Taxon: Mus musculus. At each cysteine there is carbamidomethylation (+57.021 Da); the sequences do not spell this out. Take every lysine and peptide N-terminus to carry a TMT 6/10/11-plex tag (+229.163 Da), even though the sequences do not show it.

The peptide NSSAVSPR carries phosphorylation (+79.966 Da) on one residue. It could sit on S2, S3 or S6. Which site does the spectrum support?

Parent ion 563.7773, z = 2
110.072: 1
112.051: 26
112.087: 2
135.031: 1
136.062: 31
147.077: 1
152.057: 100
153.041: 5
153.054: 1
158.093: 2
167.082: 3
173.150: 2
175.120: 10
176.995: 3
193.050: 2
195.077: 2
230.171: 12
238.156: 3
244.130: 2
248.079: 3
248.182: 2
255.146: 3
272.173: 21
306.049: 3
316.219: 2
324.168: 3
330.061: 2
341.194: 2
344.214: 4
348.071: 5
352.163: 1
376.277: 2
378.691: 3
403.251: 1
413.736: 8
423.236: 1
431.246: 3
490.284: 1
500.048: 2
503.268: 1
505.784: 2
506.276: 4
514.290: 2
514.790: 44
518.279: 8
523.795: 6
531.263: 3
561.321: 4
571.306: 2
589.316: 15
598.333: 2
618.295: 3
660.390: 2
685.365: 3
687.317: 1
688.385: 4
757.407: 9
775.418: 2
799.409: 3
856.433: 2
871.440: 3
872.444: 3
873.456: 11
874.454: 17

Localized to S6: NSSAVS(ph)PR. S6, not S3, is consistent with b3 at 518.279, b4 at 589.316 and b5 at 688.385. b3 at 518.279, b4 at 589.316 and b5 at 688.385 can be matched with the modification on S6, but not with it on S2.

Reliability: near certain
Annotated peaks:
- parent-H3PO4²⁺, 514.790
- y2, 272.173
- b4, 589.316
- intact tag, 230.171
- y1, 175.120
- b6-H3PO4, 757.407
- b3, 518.279
- a4, 561.321
- b1, 344.214
- b5, 688.385
- y2-NH3, 255.146
- y7-H3PO4, 685.365
- b2, 431.246
- imm. R-NH3, 112.087
- a5, 660.390
- y1-NH3, 158.093
- a1, 316.219
- b4-H2O, 571.306
- y6-H3PO4, 598.333
- y3-H3PO4, 341.194
- a2, 403.251
- a3, 490.284